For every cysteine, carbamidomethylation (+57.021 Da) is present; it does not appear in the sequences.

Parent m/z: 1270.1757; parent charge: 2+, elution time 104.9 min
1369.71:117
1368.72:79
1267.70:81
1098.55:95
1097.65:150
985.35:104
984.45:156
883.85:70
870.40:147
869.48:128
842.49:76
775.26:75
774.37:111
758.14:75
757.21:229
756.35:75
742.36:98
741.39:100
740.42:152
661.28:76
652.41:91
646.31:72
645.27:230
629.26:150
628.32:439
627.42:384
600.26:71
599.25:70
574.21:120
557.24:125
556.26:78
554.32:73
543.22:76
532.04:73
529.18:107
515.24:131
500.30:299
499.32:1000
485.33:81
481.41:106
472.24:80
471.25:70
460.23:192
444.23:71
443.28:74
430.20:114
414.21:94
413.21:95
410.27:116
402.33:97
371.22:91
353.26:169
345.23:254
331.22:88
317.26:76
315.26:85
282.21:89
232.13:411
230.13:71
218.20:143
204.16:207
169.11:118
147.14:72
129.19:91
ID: CAIDNAELGNLTGLLDEIKPAIAK
Reliability: high
Alternative assignments: n/a
Modifications: only the fixed ones
Calculated mass: 2538.3363 Da
Share of listed intensity explained: 70%
Bonds covered: 18 of 23
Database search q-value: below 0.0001
Observed mass: 2538.337 Da
Order taken from the database: C1-A2, L8-L11, G13-L14
Assignments:
ion	m/z
y1-H2O	129.19
y1	147.14
a2	204.16
y2	218.20
b2	232.13
a3	317.26
y3	331.22
b3	345.23
y4	402.33
b4	460.23
y5-H2O	481.41
y5	499.32
y5 iso1	500.30
b5-H2O	556.26
b5-NH3	557.24
b5	574.21
y6	627.42
b6-NH3	628.32
b6-NH3 iso1	629.26
b6	645.27
b6 iso1	646.31
y7	740.42
b7-H2O	756.35
b7-NH3	757.21
b7-NH3 iso1	758.14
b7	774.37
y8	869.48
b8-NH3	870.40
y17^2	883.85
y9	984.45
y9 iso1	985.35
y10	1097.65
y10 iso1	1098.55
y12	1267.70
y13	1368.72

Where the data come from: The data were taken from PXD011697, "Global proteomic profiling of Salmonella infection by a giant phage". Recorded for this sample: organism: Salmonella enterica serovar Typhimurium; material: cells; medium: M9CA medium with glucose. The protein sample was treated with trypsin for digestion. MS used: Orbitrap Fusion Lumos. Fragment m/z values are accurate only to about 0.5.